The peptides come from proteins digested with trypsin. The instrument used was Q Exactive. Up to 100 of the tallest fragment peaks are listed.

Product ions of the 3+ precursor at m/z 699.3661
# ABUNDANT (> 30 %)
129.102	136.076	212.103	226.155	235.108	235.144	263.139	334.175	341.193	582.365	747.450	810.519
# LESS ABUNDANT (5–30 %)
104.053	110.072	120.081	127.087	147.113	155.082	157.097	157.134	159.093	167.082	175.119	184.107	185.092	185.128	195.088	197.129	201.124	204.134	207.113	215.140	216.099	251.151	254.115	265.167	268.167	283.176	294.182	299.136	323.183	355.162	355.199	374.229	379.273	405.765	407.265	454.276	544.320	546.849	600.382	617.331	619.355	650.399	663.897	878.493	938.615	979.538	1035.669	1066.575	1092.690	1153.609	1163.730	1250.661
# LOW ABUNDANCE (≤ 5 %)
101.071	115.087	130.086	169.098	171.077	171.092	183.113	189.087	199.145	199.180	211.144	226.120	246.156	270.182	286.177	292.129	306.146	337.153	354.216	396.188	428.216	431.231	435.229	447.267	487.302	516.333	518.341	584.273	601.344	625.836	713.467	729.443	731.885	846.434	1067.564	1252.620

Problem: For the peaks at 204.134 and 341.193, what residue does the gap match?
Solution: For a gap of 137.059, the match is histidine (H), with residue mass 137.059.

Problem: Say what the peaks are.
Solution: 147.113 y1; 204.134 y2; 341.193 y3; 454.276 y4; 650.399 y6; 747.450 y7; 374.229 y7^2+; 878.493 y8; 979.538 y9; 1066.575 y10; 1153.609 y11; 1250.661 y12; 625.836 y12^2+; 263.139 b2; 334.175 b3; 846.434 b8; 129.102 y1-H2O; 130.086 y1-NH3; 323.183 y3-H2O; 431.231 y8-NH3^2+; 617.331 b6-H2O; 235.144 a2; 157.097 int. SP-CO; 157.134 int. AL-CO; 167.082 int. SP-H2O; 171.077 int. TS-H2O; 184.107 int. PN-CO; 185.092 int. SP; 185.128 int. AL; 189.087 int. TS; 195.088 int. HG; 197.129 int. PV; 207.113 int. YA-CO; 212.103 int. PN; 215.140 int. LT; 235.108 int. YA; 251.151 int. IH; 268.167 int. ALT-H2O; 286.177 int. ALT; 294.182 int. PPV; 299.136 int. SPN; 396.188 int. SPNP; 407.265 int. PPVI; 544.320 int. PPVIH; 601.344 int. PPVIHG; 104.053 immonium M; 110.072 immonium H; 136.076 immonium Y

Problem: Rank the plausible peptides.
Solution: VYALTSPNPSSTMPPVIHGK
ID confidence: almost certain, 99%

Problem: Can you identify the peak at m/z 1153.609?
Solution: The peak at m/z 1153.609 comes from y11, that is, the last 11 residues (SSTMPPVIHGK), charge 1+.

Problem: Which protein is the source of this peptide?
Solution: Inosine-uridine preferring nucleoside hydrolase (NCU03084, V5IQM2), residues 232 to 251.

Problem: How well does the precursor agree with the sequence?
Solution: Error in ppm: -0.4 (calculated m/z 699.3663).

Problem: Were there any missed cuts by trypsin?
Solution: Missed cleavages: none.